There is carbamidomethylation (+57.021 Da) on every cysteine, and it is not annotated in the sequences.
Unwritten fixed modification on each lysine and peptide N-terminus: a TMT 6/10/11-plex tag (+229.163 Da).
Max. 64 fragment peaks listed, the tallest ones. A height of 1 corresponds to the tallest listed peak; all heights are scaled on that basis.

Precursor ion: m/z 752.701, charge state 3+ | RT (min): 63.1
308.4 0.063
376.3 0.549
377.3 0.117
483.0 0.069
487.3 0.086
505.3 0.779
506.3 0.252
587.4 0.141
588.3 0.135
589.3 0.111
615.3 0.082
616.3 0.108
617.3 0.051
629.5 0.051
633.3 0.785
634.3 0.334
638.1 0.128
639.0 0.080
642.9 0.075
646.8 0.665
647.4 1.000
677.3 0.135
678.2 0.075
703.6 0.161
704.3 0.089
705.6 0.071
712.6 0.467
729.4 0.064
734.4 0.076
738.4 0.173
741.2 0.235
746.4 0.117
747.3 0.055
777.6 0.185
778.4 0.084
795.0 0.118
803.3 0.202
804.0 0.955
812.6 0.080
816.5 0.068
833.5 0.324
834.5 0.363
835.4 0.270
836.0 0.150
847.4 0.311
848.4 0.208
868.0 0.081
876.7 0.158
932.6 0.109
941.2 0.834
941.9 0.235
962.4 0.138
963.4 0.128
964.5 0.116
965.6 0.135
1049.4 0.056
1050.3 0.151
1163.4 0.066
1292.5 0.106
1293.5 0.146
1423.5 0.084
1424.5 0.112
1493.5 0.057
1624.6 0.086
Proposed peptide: ECSAGLDSNEMSLQEK, almost certain
Modifications: only the fixed ones | Calculated mass: 2255.0815 Da | Intensity explained: 58% | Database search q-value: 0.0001 | Measured neutral mass: 2255.081 Da | Residues whose order the peaks leave open: E1-A4
Marked peaks:
b15(2+)	941.2
y3	633.3
y2	505.3
b10(2+)	646.8
y1	376.3
b11(2+)	712.6
y3 isotope	634.3
y5	833.5
b6	847.4
y2 isotope	506.3
b6 isotope	848.4
b13-18(2+)	803.3
b11-18(2+)	703.6
b14(2+)	876.7
b7	962.4
b4	677.3
y1 isotope	377.3
y4	746.4
y6	964.5
y3-17	616.3
b10	1292.5
y2-18	487.3
b11	1423.5
y3-18	615.3
b13(2+)	812.6
b5	734.4
b4 isotope	678.2
y6(2+)	483.0
y5-17	816.5
b9	1163.4
y4-17	729.4
b12-17	1493.5
b8	1049.4
y4 isotope	747.3
y3-17 isotope	617.3

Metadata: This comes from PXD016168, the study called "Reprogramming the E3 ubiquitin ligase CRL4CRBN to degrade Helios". Organism: Homo sapiens. Recorded for this sample: run type: fraction series; strain: Jurkat; material: cells; health: T-cell acute lymphoblastic leukemia cell line; time: 4 hours; tmt channels: vehicle (DMSO) x3, ALV1 1 µM, ALV2 1 µM; fraction: 6. The protein sample was treated with trypsin for digestion. Setup: Orbitrap Fusion Lumos, CID. The fragment scans are low resolution (about ±0.5 m/z).